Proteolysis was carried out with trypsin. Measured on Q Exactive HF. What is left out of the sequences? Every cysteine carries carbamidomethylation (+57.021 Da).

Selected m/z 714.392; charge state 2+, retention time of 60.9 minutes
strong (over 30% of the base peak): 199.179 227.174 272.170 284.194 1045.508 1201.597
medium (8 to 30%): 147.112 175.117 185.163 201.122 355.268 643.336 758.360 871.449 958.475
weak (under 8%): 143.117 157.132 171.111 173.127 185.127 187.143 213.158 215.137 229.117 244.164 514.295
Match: LLGVSSLDELEPR (prob. 0.99)
Mods: none; Monoisotopic mass: 1426.7668 Da; Intensity explained: 89%; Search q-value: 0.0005; Measured neutral mass: 1426.769 Da
Explained peaks: y9 at 1045.508, y11 at 1201.597, a2 at 199.179, y2 at 272.170, b3 at 284.194, b2 at 227.174, y8 at 958.475, y6 at 758.360, y1 at 175.117, y5 at 643.336, internal SL at 201.122, y7 at 871.449, y4 at 514.295, internal LG at 171.111, internal LD at 229.117, internal LG-CO at 143.117, internal SL-CO at 173.127